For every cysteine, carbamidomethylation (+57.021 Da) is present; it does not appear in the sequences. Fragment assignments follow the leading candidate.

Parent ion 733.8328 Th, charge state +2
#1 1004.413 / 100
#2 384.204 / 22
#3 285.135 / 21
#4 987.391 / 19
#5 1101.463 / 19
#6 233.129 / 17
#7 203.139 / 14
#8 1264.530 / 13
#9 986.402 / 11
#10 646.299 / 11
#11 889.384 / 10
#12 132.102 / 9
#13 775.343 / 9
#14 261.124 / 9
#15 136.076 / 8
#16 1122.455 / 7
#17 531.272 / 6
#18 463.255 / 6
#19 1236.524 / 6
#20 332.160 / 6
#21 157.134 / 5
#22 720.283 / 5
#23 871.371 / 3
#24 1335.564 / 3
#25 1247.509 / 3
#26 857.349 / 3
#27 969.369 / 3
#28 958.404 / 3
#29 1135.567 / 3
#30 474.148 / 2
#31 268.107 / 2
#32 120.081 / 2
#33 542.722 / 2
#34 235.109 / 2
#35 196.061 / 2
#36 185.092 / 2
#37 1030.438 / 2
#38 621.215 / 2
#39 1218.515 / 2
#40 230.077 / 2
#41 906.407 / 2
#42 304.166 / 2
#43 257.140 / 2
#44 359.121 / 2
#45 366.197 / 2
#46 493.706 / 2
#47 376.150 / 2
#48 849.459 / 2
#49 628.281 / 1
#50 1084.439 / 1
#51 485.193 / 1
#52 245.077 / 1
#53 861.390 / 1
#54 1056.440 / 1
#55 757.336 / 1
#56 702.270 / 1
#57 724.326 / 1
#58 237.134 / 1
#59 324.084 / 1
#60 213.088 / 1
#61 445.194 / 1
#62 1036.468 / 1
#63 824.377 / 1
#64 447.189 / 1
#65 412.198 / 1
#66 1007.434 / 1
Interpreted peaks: 1004.41 = b_8; 384.20 = b_3; 285.14 = b_2; 987.39 = b_8-17; 1101.46 = b_9; 233.13 = int(PY-28); 203.14 = y_2; 1264.53 = b_10; 986.40 = b_8-18; 646.30 = b_5; 889.38 = b_7; 132.10 = y_1; 775.34 = b_6; 261.12 = int(PY); 136.08 = imm. Y; 531.27 = b_4; 463.26 = y_4; 332.16 = int(PYA); 871.37 = b_7-18; 1335.56 = b_11; 1247.51 = b_10-17; 474.15 = int(DEND); 120.08 = imm. F; 542.72 = b_9-17^2+; 235.11 = int(YA); 185.09 = int(DP-28); 230.08 = int(ND); 257.14 = a_2; 359.12 = int(DEN); 493.71 = b_8-18^2+; 376.15 = int(DPY); 1084.44 = b_9-17; 245.08 = int(DE); 861.39 = a_7; 757.34 = b_6-18; 237.13 = int(HV); 213.09 = int(DP); 445.19 = b_7^2+; 447.19 = int(DPYA)
Best hit: FHVFDENDPYAI
Confidence: near certain, 99%
Also possible: none in contention
PTMs: none
Molecular formula: C69H91N15O21
Intensity explained: 85%
Residues whose order the peaks leave open: F1-H2

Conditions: The study's record names Spodoptera frugiperda and Trichoplusia ni. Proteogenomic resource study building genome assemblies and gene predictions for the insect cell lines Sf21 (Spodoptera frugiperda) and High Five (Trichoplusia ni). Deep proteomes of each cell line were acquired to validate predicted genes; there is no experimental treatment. Conditions of this sample: strain: High Five; material: cells; extract: tryptic peptides, high pH reversed-phase prefractionated; method: MaxQuant Andromeda peak list, HCD FTMS. For digestion, trypsin was used. Peaks come from MaxQuant's processed lists, in which most multiply charged fragments are given as 1+.